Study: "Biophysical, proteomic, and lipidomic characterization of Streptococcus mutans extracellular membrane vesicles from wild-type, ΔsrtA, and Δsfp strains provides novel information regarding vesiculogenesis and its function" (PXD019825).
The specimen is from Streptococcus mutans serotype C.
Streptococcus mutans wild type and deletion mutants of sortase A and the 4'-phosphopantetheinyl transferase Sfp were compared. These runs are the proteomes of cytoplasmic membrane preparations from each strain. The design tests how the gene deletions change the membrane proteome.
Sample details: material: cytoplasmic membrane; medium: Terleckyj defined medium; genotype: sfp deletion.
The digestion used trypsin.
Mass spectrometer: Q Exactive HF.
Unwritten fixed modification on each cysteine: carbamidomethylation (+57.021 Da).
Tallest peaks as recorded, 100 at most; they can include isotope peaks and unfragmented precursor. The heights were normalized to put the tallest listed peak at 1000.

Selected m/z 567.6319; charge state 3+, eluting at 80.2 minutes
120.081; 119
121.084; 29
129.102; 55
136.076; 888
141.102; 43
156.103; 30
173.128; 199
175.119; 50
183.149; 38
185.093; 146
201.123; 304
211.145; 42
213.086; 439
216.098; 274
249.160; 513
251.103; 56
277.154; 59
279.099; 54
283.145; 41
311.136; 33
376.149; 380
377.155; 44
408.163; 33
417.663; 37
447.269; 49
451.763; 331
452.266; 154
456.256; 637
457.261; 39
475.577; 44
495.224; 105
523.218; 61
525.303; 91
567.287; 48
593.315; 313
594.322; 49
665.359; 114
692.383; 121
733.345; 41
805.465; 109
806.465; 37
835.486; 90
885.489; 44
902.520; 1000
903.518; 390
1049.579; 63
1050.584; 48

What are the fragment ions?
ion	m/z
y1	175.119
y4	456.256
y5	593.315
y6	692.383
y7	805.465
y8	902.520
y8 2+	451.763
y9	1049.579
b2	277.154
y8-NH3	885.489
a2	249.160
LP-CO internal	183.149
PS internal	185.093
LP internal	211.145
PD internal	213.086
DY-CO internal	251.103
DY internal	279.099
YF-CO internal	283.145
YF internal	311.136
PDY internal	376.149
PLVH internal	447.269
PDYF internal	523.218
immonium F	120.081
immonium Y	136.076
immonium F 13C	121.084
PDY internal 13C	377.155
y8 2+ 13C	452.266
y4 13C	457.261
y5 13C	594.322
y7 13C	806.465
y8 13C	903.518
y9 13C	1050.584

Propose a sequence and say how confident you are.
YLPDYFPLVHPSPR
Match confidence: firm, 99%